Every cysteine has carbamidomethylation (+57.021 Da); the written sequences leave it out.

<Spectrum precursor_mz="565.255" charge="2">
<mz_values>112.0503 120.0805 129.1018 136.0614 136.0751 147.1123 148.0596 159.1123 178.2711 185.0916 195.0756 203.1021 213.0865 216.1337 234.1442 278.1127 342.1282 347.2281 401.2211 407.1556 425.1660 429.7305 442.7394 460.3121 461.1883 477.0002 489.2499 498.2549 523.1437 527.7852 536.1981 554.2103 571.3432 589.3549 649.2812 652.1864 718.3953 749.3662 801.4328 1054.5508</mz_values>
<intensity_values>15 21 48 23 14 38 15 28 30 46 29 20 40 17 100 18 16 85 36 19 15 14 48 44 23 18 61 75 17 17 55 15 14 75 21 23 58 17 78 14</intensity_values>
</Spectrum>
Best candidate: ETT(ph)EEILSK, 80% or ET(ph)TEEILSK, 20%
Precursor neutral mass: 1128.495 Da
What each peak is for the leading candidate: 147.1123 y(1), 234.1442 y(2), 347.2281 y(3), 460.3121 y(4), 589.3549 y(5), 718.3953 y(6), 129.1018 y(1)-H2O, 216.1337 y(2)-H2O, 571.3432 y(5)-H2O, 801.4328 y(7)-H3PO4, 401.2211 y(7)-H3PO4++, 213.0865 b(2)-H2O, 523.1437 b(4)-H2O, 652.1864 b(5)-H2O, 203.1021 a(2)

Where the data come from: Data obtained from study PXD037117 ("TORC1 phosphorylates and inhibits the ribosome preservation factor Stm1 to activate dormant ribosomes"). The study covers Saccharomyces cerevisiae and Homo sapiens. Sample conditions: extract: phosphopeptides (Fe(III)-IMAC enrichment). The peptides were measured on Orbitrap Fusion Lumos.